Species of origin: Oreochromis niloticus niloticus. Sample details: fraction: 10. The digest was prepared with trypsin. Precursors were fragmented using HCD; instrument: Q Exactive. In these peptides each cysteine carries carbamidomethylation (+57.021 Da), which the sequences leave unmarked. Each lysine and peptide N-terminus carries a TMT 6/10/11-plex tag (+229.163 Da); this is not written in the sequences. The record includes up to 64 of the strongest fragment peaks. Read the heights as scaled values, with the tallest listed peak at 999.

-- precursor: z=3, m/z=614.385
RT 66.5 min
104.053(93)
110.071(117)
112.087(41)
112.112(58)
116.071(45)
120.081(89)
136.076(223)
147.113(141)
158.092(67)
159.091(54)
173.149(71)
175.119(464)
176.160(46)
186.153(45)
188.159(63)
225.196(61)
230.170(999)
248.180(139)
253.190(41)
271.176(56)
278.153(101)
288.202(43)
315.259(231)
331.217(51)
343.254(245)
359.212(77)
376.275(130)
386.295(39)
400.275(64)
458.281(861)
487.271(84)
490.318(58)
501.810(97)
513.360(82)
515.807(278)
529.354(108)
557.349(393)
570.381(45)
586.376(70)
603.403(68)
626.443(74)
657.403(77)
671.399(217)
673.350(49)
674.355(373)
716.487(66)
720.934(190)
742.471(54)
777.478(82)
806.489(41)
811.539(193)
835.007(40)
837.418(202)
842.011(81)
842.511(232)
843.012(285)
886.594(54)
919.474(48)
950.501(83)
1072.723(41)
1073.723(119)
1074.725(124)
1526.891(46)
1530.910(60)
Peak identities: [(175.12, "y1"), (288.20, "y2"), (811.54, "y7"), (359.21, "b1"), (487.27, "b3"), (673.35, "b4"), (515.81, "b5 2+"), (671.40, "b8 2+"), (720.93, "b9 2+"), (777.48, "b10 2+"), (158.09, "y1-NH3"), (271.18, "y2-NH3"), (331.22, "a1"), (112.09, "imm. R-NH3"), (159.09, "imm. W"), (230.17, "tag ion")]
Top hit: EGAWKPTLVILR
Conf.: confident
Formula: C81[13C]8H147N19[15N]2O20; Calculated mass: 1840.1340 Da; Intensity explained: 33%; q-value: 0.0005; Precursor neutral mass: 1840.133 Da